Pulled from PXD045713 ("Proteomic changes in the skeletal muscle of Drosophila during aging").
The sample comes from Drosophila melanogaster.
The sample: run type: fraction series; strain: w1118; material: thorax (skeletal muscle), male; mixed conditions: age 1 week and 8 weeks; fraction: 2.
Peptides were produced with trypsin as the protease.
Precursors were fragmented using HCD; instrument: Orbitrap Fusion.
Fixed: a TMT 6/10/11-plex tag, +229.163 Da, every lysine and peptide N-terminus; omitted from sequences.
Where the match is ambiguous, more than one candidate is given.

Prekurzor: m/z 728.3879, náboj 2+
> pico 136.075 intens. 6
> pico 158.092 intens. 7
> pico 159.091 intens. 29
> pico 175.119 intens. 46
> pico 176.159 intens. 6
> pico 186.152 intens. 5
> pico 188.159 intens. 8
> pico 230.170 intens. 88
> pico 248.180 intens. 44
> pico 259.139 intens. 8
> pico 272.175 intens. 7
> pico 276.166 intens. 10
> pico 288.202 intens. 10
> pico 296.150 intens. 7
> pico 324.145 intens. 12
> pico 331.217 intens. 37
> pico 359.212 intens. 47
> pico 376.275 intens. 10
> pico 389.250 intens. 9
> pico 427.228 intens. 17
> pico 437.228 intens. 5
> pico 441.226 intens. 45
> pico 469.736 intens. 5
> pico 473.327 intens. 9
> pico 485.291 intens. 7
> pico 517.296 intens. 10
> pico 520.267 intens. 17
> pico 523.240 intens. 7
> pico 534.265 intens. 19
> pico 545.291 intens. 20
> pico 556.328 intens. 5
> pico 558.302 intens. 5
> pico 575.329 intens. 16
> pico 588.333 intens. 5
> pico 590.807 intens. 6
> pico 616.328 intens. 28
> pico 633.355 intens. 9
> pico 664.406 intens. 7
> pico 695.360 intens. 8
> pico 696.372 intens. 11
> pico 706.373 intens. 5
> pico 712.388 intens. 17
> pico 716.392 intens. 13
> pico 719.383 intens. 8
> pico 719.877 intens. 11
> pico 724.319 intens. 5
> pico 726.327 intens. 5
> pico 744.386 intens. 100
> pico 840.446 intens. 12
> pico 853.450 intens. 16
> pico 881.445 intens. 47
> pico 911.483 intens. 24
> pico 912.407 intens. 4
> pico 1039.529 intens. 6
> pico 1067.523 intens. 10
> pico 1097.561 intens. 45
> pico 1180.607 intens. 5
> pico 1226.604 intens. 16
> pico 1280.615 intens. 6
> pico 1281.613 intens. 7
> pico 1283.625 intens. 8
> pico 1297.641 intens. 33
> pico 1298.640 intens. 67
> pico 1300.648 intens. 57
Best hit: EWAQHWITR
Posterior probability: 0.99
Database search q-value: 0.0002 | From protein: Probable maleylacetoacetate isomerase 2 (GstZ2, Q9VHD2) | Location: 139-147 | Taxon: Drosophila melanogaster | Precursor neutral mass: 1454.761 Da | Residues whose order the peaks leave open: none
Fragment ions: 744.386 = b4, 230.170 = cleaved tag, 359.212 = b1, 881.445 = b5, 175.119 = y1, 441.226 = b5^2+, 1097.561 = y8, 331.217 = a1, 159.091 = immonium W, 616.328 = b3, 911.483 = y7, 545.291 = b2, 534.265 = b6^2+, 712.388 = y5, 575.329 = y4, 853.450 = a5, 716.392 = a4, 840.446 = y6, 324.145 = internal-HW, 719.877 = precursor-17^2+, 276.166 = y2, 517.296 = a2, 1067.523 = b6, 389.250 = y3, 259.139 = y2-17, 695.360 = y5-17, 719.383 = precursor-18^2+, 523.240 = internal-WAQH, 296.150 = internal-HW-28, 158.092 = y1-17, 590.807 = b7^2+, 1039.529 = a6, 588.333 = a3, 1180.607 = b7, 437.228 = internal-HWI, 558.302 = y4-17